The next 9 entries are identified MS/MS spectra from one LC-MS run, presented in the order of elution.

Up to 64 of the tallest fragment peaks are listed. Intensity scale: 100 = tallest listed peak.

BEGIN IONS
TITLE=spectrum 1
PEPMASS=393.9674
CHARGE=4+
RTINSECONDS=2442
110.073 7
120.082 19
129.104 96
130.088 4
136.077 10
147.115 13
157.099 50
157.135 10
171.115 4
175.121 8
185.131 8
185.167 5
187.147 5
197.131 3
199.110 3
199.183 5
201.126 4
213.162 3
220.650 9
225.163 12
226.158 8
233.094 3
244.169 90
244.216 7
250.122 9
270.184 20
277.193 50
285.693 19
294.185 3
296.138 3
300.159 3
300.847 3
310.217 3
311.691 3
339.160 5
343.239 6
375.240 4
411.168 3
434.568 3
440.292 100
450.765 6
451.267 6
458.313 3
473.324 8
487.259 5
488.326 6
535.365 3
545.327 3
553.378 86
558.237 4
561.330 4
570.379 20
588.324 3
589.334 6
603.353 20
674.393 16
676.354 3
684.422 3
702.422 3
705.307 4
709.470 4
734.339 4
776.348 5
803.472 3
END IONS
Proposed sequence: ITGHDFFANPGLKR [90%]
Modified residues: none
Monoisotopic mass: 1571.8209 Da
Fragment matches: y1 at 175.12, y4 at 473.32, y5 at 570.38, y5++ at 285.69, y6 at 684.42, y11+++ at 434.57, y13+++ at 487.26, b2-H2O at 197.13, a2 at 187.15, a3 at 244.17, internal-TGH at 296.14, internal-TGHD at 411.17, Imm-H at 110.07, Imm-F at 120.08

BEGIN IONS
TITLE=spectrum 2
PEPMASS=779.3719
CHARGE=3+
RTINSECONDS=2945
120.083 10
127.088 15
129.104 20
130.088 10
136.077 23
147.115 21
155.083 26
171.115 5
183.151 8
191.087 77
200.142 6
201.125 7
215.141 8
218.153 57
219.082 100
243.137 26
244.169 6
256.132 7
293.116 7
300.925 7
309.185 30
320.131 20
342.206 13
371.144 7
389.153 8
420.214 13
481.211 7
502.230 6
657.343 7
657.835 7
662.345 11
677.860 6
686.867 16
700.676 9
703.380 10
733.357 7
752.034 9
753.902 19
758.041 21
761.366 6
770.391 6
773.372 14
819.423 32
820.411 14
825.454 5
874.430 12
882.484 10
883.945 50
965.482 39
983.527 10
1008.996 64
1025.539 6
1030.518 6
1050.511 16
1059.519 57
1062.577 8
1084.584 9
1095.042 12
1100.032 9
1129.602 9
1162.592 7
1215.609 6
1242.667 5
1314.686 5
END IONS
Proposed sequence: M(ox)ATSYEMTYIVRPDLESDAK [99%]
Modified residues: oxidation on M1
Monoisotopic mass: 2335.0712 Da
Fragment matches: y1 at 147.12, y2 at 218.15, y4 at 420.21, y6 at 662.35, y8 at 874.43, y10 at 1129.60, y12++ at 703.38, y13++ at 753.90, y14++ at 819.42, y15++ at 883.95, y16++ at 965.48, y17++ at 1009.00, y18++ at 1059.52, y19++ at 1095.04, b2 at 219.08, b3 at 320.13, y1-H2O at 129.10, y1-NH3 at 130.09, y2-H2O at 200.14, y2-NH3 at 201.13, y18-H2O++ at 1050.51, b2-CH4SO at 155.08, b3-CH4SO at 256.13, b4-H2O at 389.15, a2 at 191.09, precursor-CH4SO+++ at 758.04, precursor-H2O+++ at 773.37, internal-LE-CO at 215.14, internal-LE at 243.14, internal-YE at 293.12, Imm-Y at 136.08

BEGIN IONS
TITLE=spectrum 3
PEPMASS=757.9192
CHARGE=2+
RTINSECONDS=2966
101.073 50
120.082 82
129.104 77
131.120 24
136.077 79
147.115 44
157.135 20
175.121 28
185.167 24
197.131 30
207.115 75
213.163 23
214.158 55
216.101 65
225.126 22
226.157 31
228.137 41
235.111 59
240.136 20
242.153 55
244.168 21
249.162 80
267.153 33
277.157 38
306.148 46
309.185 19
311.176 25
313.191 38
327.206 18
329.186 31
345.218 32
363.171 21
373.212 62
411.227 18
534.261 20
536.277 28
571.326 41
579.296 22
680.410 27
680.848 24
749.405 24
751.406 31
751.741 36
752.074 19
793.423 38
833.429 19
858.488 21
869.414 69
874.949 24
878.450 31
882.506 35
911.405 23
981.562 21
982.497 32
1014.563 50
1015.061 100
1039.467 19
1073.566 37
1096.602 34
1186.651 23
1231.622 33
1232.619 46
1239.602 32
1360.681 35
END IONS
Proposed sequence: YAALDVTTPEPLPK [99%]
Modified residues: none
Monoisotopic mass: 1513.8028 Da
Fragment matches: y1 at 147.12, y2 at 244.17, y6 at 680.41, y8 at 882.51, y9 at 981.56, y10 at 1096.60, b2 at 235.11, b3 at 306.15, b5 at 534.26, y1-H2O at 129.10, y2-H2O at 226.16, a2 at 207.12, precursor-NH3++ at 749.41, Imm-Y at 136.08
Another precursor seems to contribute: IYEQLGFEYPEK, charge 2, m/z 758.38; its peaks: b2 at 277.16, y3 at 373.21, y4 at 536.28, y7 at 869.41, y8 at 982.50, y10 at 1239.60

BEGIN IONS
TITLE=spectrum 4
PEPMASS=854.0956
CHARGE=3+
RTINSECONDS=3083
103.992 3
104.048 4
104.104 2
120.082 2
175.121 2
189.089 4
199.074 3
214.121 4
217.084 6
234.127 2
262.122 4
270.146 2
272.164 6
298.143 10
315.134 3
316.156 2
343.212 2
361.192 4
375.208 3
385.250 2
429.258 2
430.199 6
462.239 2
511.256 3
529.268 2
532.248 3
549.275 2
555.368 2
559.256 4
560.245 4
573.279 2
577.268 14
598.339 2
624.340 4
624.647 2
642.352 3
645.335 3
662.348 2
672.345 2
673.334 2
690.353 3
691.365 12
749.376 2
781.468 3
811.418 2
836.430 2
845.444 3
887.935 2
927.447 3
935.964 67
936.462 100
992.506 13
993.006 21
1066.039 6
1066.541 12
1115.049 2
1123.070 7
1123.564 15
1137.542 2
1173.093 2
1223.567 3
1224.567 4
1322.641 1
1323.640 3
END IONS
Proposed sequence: DTVNFIPNYDGEEREPEVLPAR [90%]
Modified residues: none
Monoisotopic mass: 2559.2241 Da
Fragment matches: y1 at 175.12, y3 at 343.21, y5 at 555.37, y7 at 781.47, y12++ at 691.37, y16++ at 935.96, y17++ at 992.51, y18++ at 1066.04, y19++ at 1123.07, b2 at 217.08, b3 at 316.16, b4 at 430.20, b5 at 577.27, b6 at 690.35, y16-NH3++ at 927.45, b2-H2O at 199.07, b3-H2O at 298.14, b5-H2O at 559.26, b5-NH3 at 560.25, b6-H2O at 672.35, a2 at 189.09, a5 at 549.28, internal-VN at 214.12, internal-NF-CO at 234.13, internal-NF at 262.12, internal-VNF at 361.19, internal-NFI at 375.21, internal-TVNF at 462.24, Imm-F at 120.08, y16++ iso1 at 936.46, y17++ iso1 at 993.01, y18++ iso1 at 1066.54, y19++ iso1 at 1123.56
Another precursor seems to contribute: TGLIVSGDQFVQDEAK, charge 2, m/z 853.94; its peaks: b3 at 272.16, b4 at 385.25, y7 at 836.43, y11 at 1223.57, y12 at 1322.64

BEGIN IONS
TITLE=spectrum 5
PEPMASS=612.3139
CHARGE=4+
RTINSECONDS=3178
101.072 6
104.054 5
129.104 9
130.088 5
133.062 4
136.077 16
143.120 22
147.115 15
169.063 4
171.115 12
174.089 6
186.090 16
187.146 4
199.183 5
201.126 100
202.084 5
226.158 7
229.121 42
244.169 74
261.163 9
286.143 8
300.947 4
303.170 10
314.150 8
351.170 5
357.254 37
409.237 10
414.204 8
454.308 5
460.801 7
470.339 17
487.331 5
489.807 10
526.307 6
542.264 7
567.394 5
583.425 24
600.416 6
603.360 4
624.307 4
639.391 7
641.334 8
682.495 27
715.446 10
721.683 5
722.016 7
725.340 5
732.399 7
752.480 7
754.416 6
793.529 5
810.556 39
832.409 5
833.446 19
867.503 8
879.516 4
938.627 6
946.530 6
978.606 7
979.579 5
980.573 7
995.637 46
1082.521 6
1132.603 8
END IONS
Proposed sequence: LGISDTMHNTLMGELTENDKVK [90%]
Modified residues: none
Monoisotopic mass: 2445.1880 Da
Fragment matches: y1 at 147.12, y5 at 603.36, y6 at 732.40, y7 at 833.45, y8 at 946.53, y10 at 1132.60, y19+++ at 721.68, b2 at 171.12, y1-H2O at 129.10, y1-NH3 at 130.09, y3-NH3 at 357.25, a2 at 143.12, Imm-M at 104.05, y19+++ iso1 at 722.02

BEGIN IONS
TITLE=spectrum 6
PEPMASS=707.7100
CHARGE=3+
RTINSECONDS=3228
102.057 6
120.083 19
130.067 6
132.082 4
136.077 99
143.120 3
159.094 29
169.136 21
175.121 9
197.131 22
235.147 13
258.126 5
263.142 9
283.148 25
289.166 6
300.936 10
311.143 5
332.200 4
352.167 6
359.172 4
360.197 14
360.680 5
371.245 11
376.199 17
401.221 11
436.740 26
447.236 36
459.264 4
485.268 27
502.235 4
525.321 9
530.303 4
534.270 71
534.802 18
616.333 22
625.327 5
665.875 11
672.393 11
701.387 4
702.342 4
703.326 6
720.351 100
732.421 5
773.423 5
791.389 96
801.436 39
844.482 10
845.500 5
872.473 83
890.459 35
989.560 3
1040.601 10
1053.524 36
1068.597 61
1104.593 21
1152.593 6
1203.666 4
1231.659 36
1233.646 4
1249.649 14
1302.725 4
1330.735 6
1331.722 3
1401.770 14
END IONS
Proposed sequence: RLTPGFEAPVYVAWSASNR [99%]
Modified residues: none
Monoisotopic mass: 2120.0803 Da
Fragment matches: y1 at 175.12, y2 at 289.17, y3 at 376.20, y4 at 447.24, y5 at 534.27, y6 at 720.35, y6++ at 360.68, y7 at 791.39, y8 at 890.46, y9 at 1053.52, y10 at 1152.59, y11 at 1249.65, y11++ at 625.33, b3 at 371.25, b5 at 525.32, b6 at 672.39, b7 at 801.44, b7++ at 401.22, b8 at 872.47, b8++ at 436.74, b9++ at 485.27, b10 at 1068.60, b10++ at 534.80, b11 at 1231.66, b11++ at 616.33, b12 at 1330.74, b12++ at 665.88, b13 at 1401.77, b13++ at 701.39, y3-NH3 at 359.17, y6-H2O at 702.34, y6-NH3 at 703.33, y6-NH3++ at 352.17, a8 at 844.48, a10 at 1040.60, a11 at 1203.67, internal-PV-CO at 169.14, internal-PV at 197.13, internal-VY-CO at 235.15, internal-AW at 258.13, internal-VY at 263.14, internal-PVY at 360.20, internal-PVYV at 459.26, internal-PGFEA at 502.24, internal-PVYVA at 530.30, Imm-E at 102.06, Imm-F at 120.08, Imm-Y at 136.08, Imm-W at 159.09

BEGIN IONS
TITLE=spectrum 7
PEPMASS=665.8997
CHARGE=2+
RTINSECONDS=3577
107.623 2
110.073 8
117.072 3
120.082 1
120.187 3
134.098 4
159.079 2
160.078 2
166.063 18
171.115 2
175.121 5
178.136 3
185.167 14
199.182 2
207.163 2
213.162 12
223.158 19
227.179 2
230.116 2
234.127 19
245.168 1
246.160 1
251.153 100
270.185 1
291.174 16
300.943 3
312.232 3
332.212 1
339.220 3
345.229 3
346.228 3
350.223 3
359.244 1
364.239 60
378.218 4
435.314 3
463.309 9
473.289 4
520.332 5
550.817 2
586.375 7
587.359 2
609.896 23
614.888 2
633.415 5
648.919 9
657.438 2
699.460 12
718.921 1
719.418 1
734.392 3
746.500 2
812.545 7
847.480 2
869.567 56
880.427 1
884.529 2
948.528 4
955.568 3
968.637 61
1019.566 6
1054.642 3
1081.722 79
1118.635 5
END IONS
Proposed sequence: VIVATLM(ox)DLIAR [90%]
Modified residues: oxidation on M7
Monoisotopic mass: 1329.7690 Da
Fragment matches: y1 at 175.12, y2 at 246.16, y3 at 359.24, y5 at 587.36, y6 at 734.39, y7 at 847.48, y8 at 948.53, y9 at 1019.57, y10 at 1118.64, b2 at 213.16, b3 at 312.23, y8-CH4SO at 884.53, y9-CH4SO at 955.57, y10-CH4SO at 1054.64, y10-H2O++ at 550.82, a2 at 185.17

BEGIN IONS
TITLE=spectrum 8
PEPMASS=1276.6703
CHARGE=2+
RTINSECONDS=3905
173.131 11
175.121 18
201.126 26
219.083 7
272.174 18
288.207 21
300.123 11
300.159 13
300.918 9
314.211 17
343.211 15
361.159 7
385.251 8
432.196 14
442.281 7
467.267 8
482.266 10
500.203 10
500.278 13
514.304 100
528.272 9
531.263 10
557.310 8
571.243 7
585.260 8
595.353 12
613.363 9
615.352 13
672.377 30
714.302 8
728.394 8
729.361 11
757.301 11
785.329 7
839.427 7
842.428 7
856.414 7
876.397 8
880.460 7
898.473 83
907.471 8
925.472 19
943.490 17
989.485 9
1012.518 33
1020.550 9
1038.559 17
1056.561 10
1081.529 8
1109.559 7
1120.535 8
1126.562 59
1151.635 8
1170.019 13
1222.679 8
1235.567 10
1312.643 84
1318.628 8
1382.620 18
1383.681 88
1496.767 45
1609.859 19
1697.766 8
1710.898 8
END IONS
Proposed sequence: TVLADLDNTLLAWNNPEGTPELR [99%]
Modified residues: none
Monoisotopic mass: 2551.2918 Da
Fragment matches: y1 at 175.12, y2 at 288.21, y4 at 514.30, y5 at 615.35, y6 at 672.38, y8 at 898.47, y9 at 1012.52, y10 at 1126.56, y11 at 1312.64, y12 at 1383.68, y13 at 1496.77, y14 at 1609.86, y15 at 1710.90, b2 at 201.13, b3 at 314.21, b4 at 385.25, b5 at 500.28, b6 at 613.36, b7 at 728.39, b8 at 842.43, b9 at 943.49, b10 at 1056.56, y8-H2O at 880.46, b5-H2O at 482.27, b6-H2O at 595.35, b9-H2O at 925.47, b10-H2O at 1038.56, b11-H2O at 1151.64, b12-H2O at 1222.68, a2 at 173.13, internal-LAD at 300.16
Another precursor seems to contribute: VDPSDAEAADSIFDMLM(ox)GDDVAPR, charge 2, m/z 1277.08; its peaks: y2 at 272.17, y3 at 343.21, y4 at 442.28, y5 at 557.31, b6 at 585.26, b7 at 714.30, y7 at 729.36, y8 at 876.40, y9 at 989.49, y12 at 1382.62, y15 at 1697.77

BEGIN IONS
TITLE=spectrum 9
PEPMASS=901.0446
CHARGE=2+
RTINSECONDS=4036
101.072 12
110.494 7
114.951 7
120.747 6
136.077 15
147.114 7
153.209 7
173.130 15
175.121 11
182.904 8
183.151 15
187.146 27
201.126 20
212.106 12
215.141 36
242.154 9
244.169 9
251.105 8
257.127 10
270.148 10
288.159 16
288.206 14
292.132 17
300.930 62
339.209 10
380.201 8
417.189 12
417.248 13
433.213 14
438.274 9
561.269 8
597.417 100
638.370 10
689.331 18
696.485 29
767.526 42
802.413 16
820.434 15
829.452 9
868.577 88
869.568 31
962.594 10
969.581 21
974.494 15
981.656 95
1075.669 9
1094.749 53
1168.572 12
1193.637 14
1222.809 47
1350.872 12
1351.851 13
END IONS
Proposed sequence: SLSYQQLLTAVPLVLR [99%]
Modified residues: none
Monoisotopic mass: 1800.0509 Da
Fragment matches: y1 at 175.12, y2 at 288.21, y5 at 597.42, y6 at 696.49, y7 at 767.53, y8 at 868.58, y9 at 981.66, y10 at 1094.75, y11 at 1222.81, y12 at 1350.87, b2 at 201.13, b3 at 288.16, b7 at 820.43, b3-H2O at 270.15, b4-H2O at 433.21, b5-H2O at 561.27, b6-H2O at 689.33, b7-H2O at 802.41, a2 at 173.13, internal-LT-CO at 187.15, internal-LT at 215.14, internal-QL at 242.15, internal-SY at 251.11, internal-QQ at 257.13, internal-YQ at 292.13, Imm-Q at 101.07, Imm-Y at 136.08

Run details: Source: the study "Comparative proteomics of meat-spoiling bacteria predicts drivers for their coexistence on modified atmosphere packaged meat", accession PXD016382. Sample details: material: bacterial cells; medium: meat simulation medium; time: exponential growth phase. Proteolysis was carried out with trypsin. Acquisition details: instrument Q Exactive HF-X, fragmentation HCD.